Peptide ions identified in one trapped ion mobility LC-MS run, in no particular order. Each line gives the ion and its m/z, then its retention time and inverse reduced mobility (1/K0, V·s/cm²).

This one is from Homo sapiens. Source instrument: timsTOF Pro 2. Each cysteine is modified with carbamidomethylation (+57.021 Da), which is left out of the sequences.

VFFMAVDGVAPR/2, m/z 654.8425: 77.6 min, 1/K0 0.951
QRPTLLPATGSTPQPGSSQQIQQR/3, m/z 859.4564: 53.2 min, 1/K0 1.024
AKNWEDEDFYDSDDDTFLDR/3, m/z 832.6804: 74.6 min, 1/K0 0.977
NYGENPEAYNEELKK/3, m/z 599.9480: 42.4 min, 1/K0 0.905
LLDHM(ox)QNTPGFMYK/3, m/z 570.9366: 55.2 min, 1/K0 0.796
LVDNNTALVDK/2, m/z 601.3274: 43.0 min, 1/K0 0.930
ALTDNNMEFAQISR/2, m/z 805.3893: 64.1 min, 1/K0 1.053
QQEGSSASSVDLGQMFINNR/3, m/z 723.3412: 73.8 min, 1/K0 0.998
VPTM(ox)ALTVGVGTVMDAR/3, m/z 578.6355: 75.0 min, 1/K0 0.919
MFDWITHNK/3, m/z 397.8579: 61.2 min, 1/K0 0.732
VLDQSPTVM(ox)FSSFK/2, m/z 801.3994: 68.3 min, 1/K0 1.074
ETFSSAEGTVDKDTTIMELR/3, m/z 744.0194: 68.4 min, 1/K0 0.942
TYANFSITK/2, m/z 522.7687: 52.2 min, 1/K0 0.868
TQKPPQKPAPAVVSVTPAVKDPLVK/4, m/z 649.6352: 56.7 min, 1/K0 0.998
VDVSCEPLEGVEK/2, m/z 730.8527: 57.1 min, 1/K0 1.005
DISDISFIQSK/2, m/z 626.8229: 71.3 min, 1/K0 0.946
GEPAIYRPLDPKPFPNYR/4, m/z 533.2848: 61.7 min, 1/K0 0.888
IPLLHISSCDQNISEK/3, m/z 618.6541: 61.1 min, 1/K0 0.853
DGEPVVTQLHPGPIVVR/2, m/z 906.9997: 68.0 min, 1/K0 1.212
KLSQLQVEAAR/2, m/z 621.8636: 37.1 min, 1/K0 0.980
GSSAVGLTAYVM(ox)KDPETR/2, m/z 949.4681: 55.6 min, 1/K0 1.242
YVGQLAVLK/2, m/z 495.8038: 58.3 min, 1/K0 0.865
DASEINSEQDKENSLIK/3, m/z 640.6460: 46.9 min, 1/K0 0.900
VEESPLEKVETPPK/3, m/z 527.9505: 48.8 min, 1/K0 0.878
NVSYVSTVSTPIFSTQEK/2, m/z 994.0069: 73.0 min, 1/K0 1.186
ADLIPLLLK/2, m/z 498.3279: 88.0 min, 1/K0 0.865
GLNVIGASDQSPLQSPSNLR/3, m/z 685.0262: 71.4 min, 1/K0 0.959
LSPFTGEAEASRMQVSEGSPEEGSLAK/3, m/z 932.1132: 72.0 min, 1/K0 1.033
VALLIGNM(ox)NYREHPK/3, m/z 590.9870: 56.5 min, 1/K0 0.873